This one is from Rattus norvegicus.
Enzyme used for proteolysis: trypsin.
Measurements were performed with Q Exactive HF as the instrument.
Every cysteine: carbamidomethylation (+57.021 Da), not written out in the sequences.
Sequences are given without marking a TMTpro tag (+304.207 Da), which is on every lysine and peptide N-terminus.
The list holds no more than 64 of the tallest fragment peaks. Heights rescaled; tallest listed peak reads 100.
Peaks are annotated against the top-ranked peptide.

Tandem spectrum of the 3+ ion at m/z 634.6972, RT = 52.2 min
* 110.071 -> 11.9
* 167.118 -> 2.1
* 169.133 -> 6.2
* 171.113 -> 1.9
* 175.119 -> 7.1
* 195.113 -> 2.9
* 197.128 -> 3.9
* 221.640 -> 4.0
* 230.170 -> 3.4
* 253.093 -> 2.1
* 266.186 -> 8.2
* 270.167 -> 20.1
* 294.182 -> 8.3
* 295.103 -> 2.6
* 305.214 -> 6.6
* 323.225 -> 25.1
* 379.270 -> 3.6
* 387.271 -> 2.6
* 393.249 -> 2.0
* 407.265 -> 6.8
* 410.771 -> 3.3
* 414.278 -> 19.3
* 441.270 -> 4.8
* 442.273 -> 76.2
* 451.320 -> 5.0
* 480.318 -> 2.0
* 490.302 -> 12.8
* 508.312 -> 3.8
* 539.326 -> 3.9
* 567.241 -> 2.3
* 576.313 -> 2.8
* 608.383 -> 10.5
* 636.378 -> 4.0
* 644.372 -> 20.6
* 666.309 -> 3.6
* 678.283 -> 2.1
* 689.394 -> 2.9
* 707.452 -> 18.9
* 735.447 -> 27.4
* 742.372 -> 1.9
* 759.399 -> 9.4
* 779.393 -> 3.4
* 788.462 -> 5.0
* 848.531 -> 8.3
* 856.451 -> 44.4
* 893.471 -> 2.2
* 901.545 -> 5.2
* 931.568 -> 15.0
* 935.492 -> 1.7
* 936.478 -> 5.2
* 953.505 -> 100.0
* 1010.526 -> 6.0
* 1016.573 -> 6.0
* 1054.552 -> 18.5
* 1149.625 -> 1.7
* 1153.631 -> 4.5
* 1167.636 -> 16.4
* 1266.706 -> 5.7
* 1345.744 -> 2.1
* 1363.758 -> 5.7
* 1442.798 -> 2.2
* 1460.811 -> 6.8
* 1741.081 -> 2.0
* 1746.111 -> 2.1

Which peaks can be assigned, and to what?
175.119 (y1 +R), 387.271 (y3 +VI), 644.372 (y5 +QE), 759.399 (y6 +D), 856.451 (y7 +P), 953.505 (y8 +P), 1054.552 (y9 +T), 1167.636 (y10 +L), 1266.706 (y11 +V), 1363.758 (y12 +P), 1460.811 (y13 +P), 442.273 (b1 +H), 221.640 (b1++), 539.326 (b2 +P), 270.167 (b2++), 636.378 (b3 +P), 735.447 (b4 +V), 848.531 (b5 +L), 742.372 (y6-NH3), 935.492 (y8-H2O), 936.478 (y8-NH3), 1149.625 (y10-H2O), 1345.744 (y12-H2O), 1442.798 (y13-H2O), 931.568 (b6-H2O), 414.278 (a1), 608.383 (a3), 707.452 (a4), 167.118 (int PP-CO), 169.133 (int PV-CO), 195.113 (int PP), 197.128 (int PV), 294.182 (int PPV), 407.265 (int PPVL), 508.312 (int PPVLT), 567.241 (int PPDQE), 666.309 (int PPDQEV), 110.071 (immonium H), 305.214 (tag ion)

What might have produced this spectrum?
  HPPVLTPPDQEVIR, probability 0.99

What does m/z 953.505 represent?
That peak, m/z 953.505, is y8: the last 8 residues (PPDQEVIR), charge 1+.

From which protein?
Protein kinase C beta type (Prkcb1, A6I8X6), residues 507 to 520 (other genes whose proteins hold it: 2).

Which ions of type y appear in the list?
y1, y3, y5, y6, y7, y8, y9, y10, y11, y12 and y13.

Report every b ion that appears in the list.
b1, b2, b3, b4 and b5.